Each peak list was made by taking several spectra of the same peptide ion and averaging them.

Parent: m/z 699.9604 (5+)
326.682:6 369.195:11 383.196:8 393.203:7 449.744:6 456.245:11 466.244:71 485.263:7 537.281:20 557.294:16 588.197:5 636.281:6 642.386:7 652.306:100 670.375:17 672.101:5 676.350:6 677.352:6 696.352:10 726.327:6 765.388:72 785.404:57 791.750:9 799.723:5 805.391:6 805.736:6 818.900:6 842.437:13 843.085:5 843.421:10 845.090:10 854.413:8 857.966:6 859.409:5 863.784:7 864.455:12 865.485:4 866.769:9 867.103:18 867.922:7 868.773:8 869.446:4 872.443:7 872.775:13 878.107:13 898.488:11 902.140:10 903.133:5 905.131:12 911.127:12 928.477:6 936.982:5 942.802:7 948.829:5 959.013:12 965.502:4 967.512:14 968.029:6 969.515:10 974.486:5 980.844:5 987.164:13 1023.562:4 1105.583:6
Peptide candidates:
1. ERGITIDIALWK(+42.01)FETTKYYC(+57.02)TVIDAPGHR: 80%
2. ERGITIDIALWKFETTK(+42.01)YYC(+57.02)TVIDAPGHR: 15%
Same sequence; the site is what is uncertain.
Assigned peaks, assuming the first:
  652.306 y6
  765.388 y7
  466.244 y4
  785.404 b7
  537.281 y5
  867.103 y21 3+ isotope
  670.375 b6
  557.294 b5
  987.164 b24 3+
  878.107 b21 3+
  911.127 b22 3+
  959.013 b16 2+
  864.455 y8
  456.245 b4
  898.488 b8
  369.195 y3
  969.515 b9
  696.352 precursor-H2O 5+
  843.421 y20 3+ isotope
  866.769 y21 3+
  383.196 y7 2+
  942.802 y23 3+
  485.263 b9 2+
  393.203 b7 2+
  642.386 a6
  726.327 y12 2+
  805.736 y19 3+ isotope
  449.744 b8 2+
  805.391 y19 3+
  326.682 b6-H2O 2+
  636.281 y11-NH3 2+
  857.966 b14 2+
  843.085 y20 3+
  948.829 b23 3+
  588.197 YYC(+57.02)T internal
  965.502 y9

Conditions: The sample was prepared from Zea mays. The experiment used CID for fragmentation.